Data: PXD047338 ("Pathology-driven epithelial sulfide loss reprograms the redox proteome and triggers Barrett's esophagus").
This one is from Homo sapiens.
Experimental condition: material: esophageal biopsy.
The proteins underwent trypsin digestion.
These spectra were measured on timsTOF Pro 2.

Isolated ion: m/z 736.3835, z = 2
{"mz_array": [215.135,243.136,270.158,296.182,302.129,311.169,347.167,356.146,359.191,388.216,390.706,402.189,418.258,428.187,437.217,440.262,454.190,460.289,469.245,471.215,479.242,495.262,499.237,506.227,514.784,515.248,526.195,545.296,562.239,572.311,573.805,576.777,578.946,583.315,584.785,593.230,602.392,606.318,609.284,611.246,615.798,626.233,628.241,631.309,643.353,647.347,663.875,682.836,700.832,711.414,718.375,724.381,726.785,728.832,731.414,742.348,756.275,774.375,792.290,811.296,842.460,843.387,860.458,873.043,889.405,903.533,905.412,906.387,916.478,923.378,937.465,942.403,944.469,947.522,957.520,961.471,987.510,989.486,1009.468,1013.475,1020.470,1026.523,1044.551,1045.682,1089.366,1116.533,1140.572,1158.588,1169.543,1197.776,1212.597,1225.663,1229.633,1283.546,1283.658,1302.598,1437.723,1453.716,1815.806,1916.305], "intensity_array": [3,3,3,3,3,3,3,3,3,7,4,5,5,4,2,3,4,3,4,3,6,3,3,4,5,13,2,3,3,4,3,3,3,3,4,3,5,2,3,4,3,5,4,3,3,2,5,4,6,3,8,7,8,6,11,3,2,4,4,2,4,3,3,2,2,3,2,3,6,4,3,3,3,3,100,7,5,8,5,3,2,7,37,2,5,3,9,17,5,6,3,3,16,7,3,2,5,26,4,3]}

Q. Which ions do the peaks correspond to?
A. 418.258 [y4+] | 602.392 [y6+] | 731.414 [y7+] | 860.458 [y8+] | 957.520 [y9+] | 1044.551 [y10+] | 1158.588 [y11+] | 1229.633 [y12+] | 243.136 [b2+] | 515.248 [b5+] | 842.460 [y8-H2O+] | 1026.523 [y10-H2O+] | 1140.572 [y11-H2O+] | 1212.597 [y12-NH3+] | 606.318 [y12-H2O++] | 215.135 [a2+] | 356.146 [internal PEE]

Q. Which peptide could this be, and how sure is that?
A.
  EIANSPEEAISLAK (confidence 99%)

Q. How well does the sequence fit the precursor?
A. A theoretical m/z of 736.3856 puts the error at -2.8 ppm.

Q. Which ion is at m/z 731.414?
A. The signal at m/z 731.414 is annotated y7+: the last 7 residues (EAISLAK), charge 1+.

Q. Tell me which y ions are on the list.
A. y4, y6, y7, y8, y9, y10, y11 and y12.

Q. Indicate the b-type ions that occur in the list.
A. b2 and b5.